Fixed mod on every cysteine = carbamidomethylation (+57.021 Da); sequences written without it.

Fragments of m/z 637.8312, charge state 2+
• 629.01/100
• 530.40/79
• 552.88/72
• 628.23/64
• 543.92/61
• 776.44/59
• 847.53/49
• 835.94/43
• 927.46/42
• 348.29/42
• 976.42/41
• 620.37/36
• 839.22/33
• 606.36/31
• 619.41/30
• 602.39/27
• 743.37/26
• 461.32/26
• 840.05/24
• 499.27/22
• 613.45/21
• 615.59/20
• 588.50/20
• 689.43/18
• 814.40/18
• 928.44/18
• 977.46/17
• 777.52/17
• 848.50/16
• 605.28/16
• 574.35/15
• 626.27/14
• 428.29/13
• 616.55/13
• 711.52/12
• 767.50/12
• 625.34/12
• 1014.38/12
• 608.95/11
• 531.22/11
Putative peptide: VAQEASDIISNK
Reliability: 99%
Chemical formula: C53H91N15O21
Calculated mass: 1273.6514 Da
Error: -2.8 ppm
Explained intensity: 51%
Precursor neutral mass: 1273.648 Da
Fragment assignments:
  348.29 y3
  461.32 y4
  574.35 y5
  689.43 y6
  776.44 y7
  847.53 y8
  976.42 y9
  552.88 y10(2+)
  588.50 y11(2+)
  428.29 b4
  499.27 b5
  814.40 b8
  927.46 b9
  1014.38 b10
  629.01 precursor-18(2+)
  777.52 y7 iso1
  848.50 y8 iso1
  928.44 b9 iso1
  977.46 y9 iso1

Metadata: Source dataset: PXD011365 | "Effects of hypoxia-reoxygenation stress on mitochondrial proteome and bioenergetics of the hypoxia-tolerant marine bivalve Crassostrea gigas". Sample species: Magallana gigas. Experimental condition: material: gill mitochondria; extract: phosphoprotein-enriched mitochondrial proteins. Peptides were produced with trypsin as the protease. Fragment masses are of low resolution, good to about 0.5 m/z.